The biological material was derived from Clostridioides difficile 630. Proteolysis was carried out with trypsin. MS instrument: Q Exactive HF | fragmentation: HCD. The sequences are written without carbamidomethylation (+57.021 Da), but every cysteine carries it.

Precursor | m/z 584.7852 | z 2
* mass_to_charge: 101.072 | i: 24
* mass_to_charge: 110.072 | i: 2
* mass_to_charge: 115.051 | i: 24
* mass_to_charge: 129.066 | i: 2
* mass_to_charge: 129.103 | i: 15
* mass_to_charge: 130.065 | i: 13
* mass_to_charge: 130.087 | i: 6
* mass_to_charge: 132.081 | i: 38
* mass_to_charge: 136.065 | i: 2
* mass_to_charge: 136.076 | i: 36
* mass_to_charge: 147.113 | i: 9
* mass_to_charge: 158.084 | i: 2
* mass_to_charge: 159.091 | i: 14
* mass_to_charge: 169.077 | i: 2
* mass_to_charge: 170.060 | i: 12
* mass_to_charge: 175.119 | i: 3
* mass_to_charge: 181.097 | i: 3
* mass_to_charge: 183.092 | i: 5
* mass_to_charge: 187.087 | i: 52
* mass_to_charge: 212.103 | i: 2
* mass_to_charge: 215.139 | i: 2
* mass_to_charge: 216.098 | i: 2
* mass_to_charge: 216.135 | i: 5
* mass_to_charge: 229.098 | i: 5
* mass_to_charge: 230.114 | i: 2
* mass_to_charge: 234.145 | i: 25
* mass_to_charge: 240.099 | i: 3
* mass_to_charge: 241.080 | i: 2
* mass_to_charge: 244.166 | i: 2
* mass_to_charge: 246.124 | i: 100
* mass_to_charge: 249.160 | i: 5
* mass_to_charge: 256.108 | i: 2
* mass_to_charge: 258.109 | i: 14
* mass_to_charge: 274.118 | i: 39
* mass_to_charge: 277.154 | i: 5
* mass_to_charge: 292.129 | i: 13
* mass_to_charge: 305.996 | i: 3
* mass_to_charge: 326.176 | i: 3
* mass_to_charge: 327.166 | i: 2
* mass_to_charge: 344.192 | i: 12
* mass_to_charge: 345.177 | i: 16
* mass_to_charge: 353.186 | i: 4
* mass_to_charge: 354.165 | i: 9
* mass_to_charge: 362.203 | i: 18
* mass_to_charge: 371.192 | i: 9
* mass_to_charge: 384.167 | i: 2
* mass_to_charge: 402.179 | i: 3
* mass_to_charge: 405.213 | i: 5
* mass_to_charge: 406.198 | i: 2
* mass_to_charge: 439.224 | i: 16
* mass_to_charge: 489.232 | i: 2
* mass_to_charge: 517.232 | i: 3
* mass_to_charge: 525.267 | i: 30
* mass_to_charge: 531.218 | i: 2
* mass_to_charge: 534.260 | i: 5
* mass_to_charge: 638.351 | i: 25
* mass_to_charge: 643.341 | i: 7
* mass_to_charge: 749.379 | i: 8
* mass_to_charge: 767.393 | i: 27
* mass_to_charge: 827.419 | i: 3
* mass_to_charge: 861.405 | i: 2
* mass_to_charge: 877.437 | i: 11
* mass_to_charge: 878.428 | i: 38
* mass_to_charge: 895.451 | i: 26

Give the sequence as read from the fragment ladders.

The neutral mass of the precursor (m/z 584.7852, 2+) is 1167.556 Da.

y ladder, starting at 19.018 for water plus a proton, read from the C-terminus:
y1 147.113: +128.095 = K
y2 234.145: +87.032 = S
y3 362.203: +128.058 = Q
y4 525.267: +163.064 = Y
y5 638.351: +113.084 = L/I
y6 767.393: +129.042 = E
y7 895.451: +128.058 = Q
Difference between MH+ and the last y ion: 273.11 = perhaps C(+57.02) + L/I, or S + W (order unknown)

Stepping through the b ions from the N-terminus, beginning from a proton (1.007):
b2 274.118: +273.111 = perhaps C(+57.02) + L/I, or S + W (order unknown)
b3 402.179: +128.061 = Q
b4 531.218: +129.039 = E

Result: <gap 273.111>QELYQSK, incomplete where a mass is shown. Mass does not tell L from I, so L stands for either.

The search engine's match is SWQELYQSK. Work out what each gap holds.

Gap 273.111 -> SW (273.111)
The whole peptide comes to 1167.556 Da, against 1167.556 measured.

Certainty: very strong
Ion assignments:
mz,ion
101.072,immonium Q
129.103,y1-H2O
130.087,y1-NH3
136.076,immonium Y
147.113,y1
159.091,immonium W
216.098,internal QS
216.135,y2-H2O
230.114,internal QE-CO
234.145,y2
240.099,internal QE-H2O
246.124,a2
249.160,internal LY-CO
256.108,b2-H2O
258.109,internal QE
274.118,b2
277.154,internal LY
292.129,internal YQ
344.192,y3-H2O
345.177,y3-NH3
362.203,y3
371.192,internal QEL
384.167,b3-H2O
402.179,b3
405.213,internal LYQ
406.198,internal ELY
439.224,y7-H2O^2
525.267,y4
531.218,b4
638.351,y5
749.379,y6-H2O
767.393,y6
877.437,y7-H2O
878.428,y7-NH3
895.451,y7